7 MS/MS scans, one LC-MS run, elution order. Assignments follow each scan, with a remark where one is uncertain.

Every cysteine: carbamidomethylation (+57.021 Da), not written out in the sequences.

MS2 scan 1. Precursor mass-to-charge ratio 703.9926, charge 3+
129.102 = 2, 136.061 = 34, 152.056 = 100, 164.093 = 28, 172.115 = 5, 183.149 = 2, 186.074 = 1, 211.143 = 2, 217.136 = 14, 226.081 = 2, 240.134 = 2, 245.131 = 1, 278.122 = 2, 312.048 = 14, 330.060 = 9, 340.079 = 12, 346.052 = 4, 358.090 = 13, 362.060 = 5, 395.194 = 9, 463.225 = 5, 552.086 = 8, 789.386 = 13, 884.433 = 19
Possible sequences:
- MIPLEKPGSGGSS[Phospho]PGATSGSGR, 0.40
- MIPLEKPGS[Phospho]GGSSPGATSGSGR, 0.10
- MIPLEKPGSGGS[Phospho]SPGATSGSGR, 0.10
The peaks do not settle the modification site.
Measured neutral mass: 2108.956 Da
Fragment assignments (first sequence):
129.102 = 2 = n/a, 136.061 = 34 = n/a, 152.056 = 100 = n/a, 164.093 = 28 = n/a, 172.115 = 5 = n/a, 183.149 = 2 = n/a, 186.074 = 1 = n/a, 211.143 = 2 = n/a, 217.136 = 14 = a2, 226.081 = 2 = n/a, 240.134 = 2 = n/a, 245.131 = 1 = b2, 278.122 = 2 = n/a, 312.048 = 14 = n/a, 330.060 = 9 = n/a, 340.079 = 12 = n/a, 346.052 = 4 = n/a, 358.090 = 13 = n/a, 362.060 = 5 = n/a, 395.194 = 9 = y9++, 463.225 = 5 = y5, 552.086 = 8 = n/a, 789.386 = 13 = y9, 884.433 = 19 = y20-H3PO4++

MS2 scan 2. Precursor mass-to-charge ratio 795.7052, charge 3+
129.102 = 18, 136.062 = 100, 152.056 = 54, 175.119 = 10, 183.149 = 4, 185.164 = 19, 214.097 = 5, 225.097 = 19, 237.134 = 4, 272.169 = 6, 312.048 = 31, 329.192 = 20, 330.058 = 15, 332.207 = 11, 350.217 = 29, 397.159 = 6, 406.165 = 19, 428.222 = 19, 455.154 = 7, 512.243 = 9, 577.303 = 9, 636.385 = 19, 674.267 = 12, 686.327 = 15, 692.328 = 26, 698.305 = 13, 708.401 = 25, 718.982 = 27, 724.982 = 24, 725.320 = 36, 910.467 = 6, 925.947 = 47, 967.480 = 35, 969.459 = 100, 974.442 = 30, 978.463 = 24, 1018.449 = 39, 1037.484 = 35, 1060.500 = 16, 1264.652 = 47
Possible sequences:
- LVHSGSGCRS[Phospho]PSLGSDLTFATR, 0.80
- LVHSGS[Phospho]GCRSPSLGSDLTFATR, 0.10
The peaks do not settle the modification site.
From protein: Beta-2-syntrophin (SNTB2, Q13425) | Measured neutral mass: 2384.094 Da
Fragment assignments (first sequence):
129.102 = 18 = n/a, 136.062 = 100 = n/a, 152.056 = 54 = n/a, 175.119 = 10 = y1, 183.149 = 4 = n/a, 185.164 = 19 = a2, 214.097 = 5 = n/a, 225.097 = 19 = int. HS, 237.134 = 4 = int. VH, 272.169 = 6 = n/a, 312.048 = 31 = n/a, 329.192 = 20 = y3-H2O, 330.058 = 15 = n/a, 332.207 = 11 = b3-H2O, 350.217 = 29 = b3, 397.159 = 6 = n/a, 406.165 = 19 = n/a, 428.222 = 19 = n/a, 455.154 = 7 = n/a, 512.243 = 9 = b10-H3PO4++, 577.303 = 9 = y5-H2O, 636.385 = 19 = n/a, 674.267 = 12 = n/a, 686.327 = 15 = n/a, 692.328 = 26 = n/a, 698.305 = 13 = n/a, 708.401 = 25 = y6, 718.982 = 27 = n/a, 724.982 = 24 = y20+++, 725.320 = 36 = y20+++ isotope, 910.467 = 6 = y8, 925.947 = 47 = y18-H3PO4++, 967.480 = 35 = y9, 969.459 = 100 = y19-H3PO4++, 974.442 = 30 = n/a, 978.463 = 24 = n/a, 1018.449 = 39 = y19++, 1037.484 = 35 = n/a, 1060.500 = 16 = n/a, 1264.652 = 47 = y12

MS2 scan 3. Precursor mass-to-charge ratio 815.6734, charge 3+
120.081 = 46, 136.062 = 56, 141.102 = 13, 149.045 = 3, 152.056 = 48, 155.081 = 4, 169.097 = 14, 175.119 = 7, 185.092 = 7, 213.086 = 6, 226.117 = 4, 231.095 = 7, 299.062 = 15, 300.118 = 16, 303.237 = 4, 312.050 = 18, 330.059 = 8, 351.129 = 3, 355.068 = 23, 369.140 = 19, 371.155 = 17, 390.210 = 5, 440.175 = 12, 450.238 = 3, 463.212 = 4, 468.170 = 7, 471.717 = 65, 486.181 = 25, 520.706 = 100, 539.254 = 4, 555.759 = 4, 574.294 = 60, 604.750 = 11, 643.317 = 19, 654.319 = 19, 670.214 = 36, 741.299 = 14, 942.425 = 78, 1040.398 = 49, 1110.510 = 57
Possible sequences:
- ETSSPGTDDVFTPAPSDS[Phospho]PSSQR, 0.90
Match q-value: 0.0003 | From protein: Sodium/hydrogen exchanger 1 (SLC9A1, P19634) | Measured neutral mass: 2443.998 Da
Fragment assignments:
120.081 = 46 = imm(F), 136.062 = 56 = n/a, 141.102 = 13 = int. PA-CO, 149.045 = 3 = n/a, 152.056 = 48 = n/a, 155.081 = 4 = int. PG, 169.097 = 14 = int. PA, 175.119 = 7 = y1, 185.092 = 7 = int. SP, 213.086 = 6 = b2-H2O, 226.117 = 4 = n/a, 231.095 = 7 = b2, 299.062 = 15 = n/a, 300.118 = 16 = b3-H2O, 303.237 = 4 = n/a, 312.050 = 18 = n/a, 330.059 = 8 = n/a, 351.129 = 3 = n/a, 355.068 = 23 = n/a, 369.140 = 19 = n/a, 371.155 = 17 = y6++, 390.210 = 5 = y3, 440.175 = 12 = n/a, 450.238 = 3 = n/a, 463.212 = 4 = n/a, 468.170 = 7 = n/a, 471.717 = 65 = y9-H3PO4++, 486.181 = 25 = int. PGTDD, 520.706 = 100 = y9++, 539.254 = 4 = n/a, 555.759 = 4 = y11-H3PO4++, 574.294 = 60 = y5, 604.750 = 11 = y11++, 643.317 = 19 = y6-H3PO4, 654.319 = 19 = n/a, 670.214 = 36 = n/a, 741.299 = 14 = y6, 942.425 = 78 = y9-H3PO4, 1040.398 = 49 = y9, 1110.510 = 57 = y11-H3PO4

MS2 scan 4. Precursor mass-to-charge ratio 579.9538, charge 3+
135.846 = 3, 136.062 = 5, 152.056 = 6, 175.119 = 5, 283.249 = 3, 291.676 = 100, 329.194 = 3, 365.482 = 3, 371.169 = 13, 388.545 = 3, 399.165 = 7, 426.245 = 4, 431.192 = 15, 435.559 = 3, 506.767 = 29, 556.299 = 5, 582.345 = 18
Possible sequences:
- QFS[Phospho]ALVPAFDPRPGR, 0.90
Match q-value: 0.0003 | From protein: E3 ubiquitin-protein ligase HECTD1 (HECTD1, Q9ULT8) | Measured neutral mass: 1736.840 Da
Fragment assignments:
135.846 = 3 = n/a, 136.062 = 5 = n/a, 152.056 = 6 = n/a, 175.119 = 5 = y1, 283.249 = 3 = n/a, 291.676 = 100 = y5++, 329.194 = 3 = y3, 365.482 = 3 = n/a, 371.169 = 13 = n/a, 388.545 = 3 = n/a, 399.165 = 7 = n/a, 426.245 = 4 = n/a, 431.192 = 15 = int. PAFD, 435.559 = 3 = n/a, 506.767 = 29 = y9++, 556.299 = 5 = y10++, 582.345 = 18 = y5

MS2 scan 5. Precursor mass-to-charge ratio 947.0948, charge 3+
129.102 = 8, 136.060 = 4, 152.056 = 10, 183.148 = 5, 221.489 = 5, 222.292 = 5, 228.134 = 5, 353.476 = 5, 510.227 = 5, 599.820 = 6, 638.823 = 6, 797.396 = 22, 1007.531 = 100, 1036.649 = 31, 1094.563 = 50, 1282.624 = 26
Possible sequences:
- S[Phospho]KTSTEDLMNLEQGMSPITMATFAR, 0.20
- SKTS[Phospho]TEDLMNLEQGMSPITMATFAR, 0.20
- SKTST[Phospho]EDLMNLEQGMSPITMATFAR, 0.10
- SKT[Phospho]STEDLMNLEQGMSPITMATFAR, 0.10
The peaks do not settle the modification site.
Measured neutral mass: 2838.263 Da
Fragment assignments (first sequence):
129.102 = 8 = n/a, 136.060 = 4 = n/a, 152.056 = 10 = n/a, 183.148 = 5 = n/a, 221.489 = 5 = n/a, 222.292 = 5 = n/a, 228.134 = 5 = int. NL, 353.476 = 5 = n/a, 510.227 = 5 = n/a, 599.820 = 6 = n/a, 638.823 = 6 = n/a, 797.396 = 22 = y7, 1007.531 = 100 = y9, 1036.649 = 31 = n/a, 1094.563 = 50 = y10, 1282.624 = 26 = y12

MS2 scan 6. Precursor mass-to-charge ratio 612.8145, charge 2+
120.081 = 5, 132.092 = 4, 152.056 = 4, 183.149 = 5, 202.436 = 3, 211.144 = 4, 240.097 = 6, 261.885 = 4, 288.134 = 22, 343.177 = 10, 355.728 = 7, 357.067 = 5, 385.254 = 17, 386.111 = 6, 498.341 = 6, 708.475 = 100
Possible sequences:
- FGT[Phospho]MPLLPIR, 0.90
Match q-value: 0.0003 | From protein: Arf-GAP with Rho-GAP domain, ANK repeat and PH domain-containing protein 3 (ARAP3, Q8WWN8) | Measured neutral mass: 1223.614 Da
Fragment assignments:
120.081 = 5 = imm(F), 132.092 = 4 = n/a, 152.056 = 4 = n/a, 183.149 = 5 = int. PL-CO, 202.436 = 3 = n/a, 211.144 = 4 = int. PL, 240.097 = 6 = n/a, 261.885 = 4 = n/a, 288.134 = 22 = b3-H3PO4, 343.177 = 10 = n/a, 355.728 = 7 = n/a, 357.067 = 5 = n/a, 385.254 = 17 = y3, 386.111 = 6 = b3, 498.341 = 6 = y4, 708.475 = 100 = y6

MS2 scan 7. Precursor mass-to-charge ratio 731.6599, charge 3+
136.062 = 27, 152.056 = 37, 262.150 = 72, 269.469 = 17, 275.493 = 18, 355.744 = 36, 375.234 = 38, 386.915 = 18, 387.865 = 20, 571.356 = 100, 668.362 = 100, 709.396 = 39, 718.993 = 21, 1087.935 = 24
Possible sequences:
- S[Phospho]GSIVELIAGGGSSCS[Phospho]PVLSR, 0.20
- SGS[Phospho]IVELIAGGGSSCS[Phospho]PVLSR, 0.15
- SGSIVELIAGGGSS[Phospho]CS[Phospho]PVLSR, 0.05
- SGSIVELIAGGGS[Phospho]SCS[Phospho]PVLSR, 0.05
The peaks do not settle the modification site.
Measured neutral mass: 2191.958 Da
Fragment assignments (first sequence):
136.062 = 27 = n/a, 152.056 = 37 = n/a, 262.150 = 72 = y2, 269.469 = 17 = n/a, 275.493 = 18 = n/a, 355.744 = 36 = n/a, 375.234 = 38 = y3, 386.915 = 18 = n/a, 387.865 = 20 = n/a, 571.356 = 100 = y5, 668.362 = 100 = b7-H3PO4, 709.396 = 39 = n/a, 718.993 = 21 = n/a, 1087.935 = 24 = n/a

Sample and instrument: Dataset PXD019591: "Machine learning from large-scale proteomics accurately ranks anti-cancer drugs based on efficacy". The material is from Homo sapiens. Recorded for this sample: material: cancer cell line. The peptides come from proteins digested with trypsin. Mass spectrometer used: Q Exactive Plus.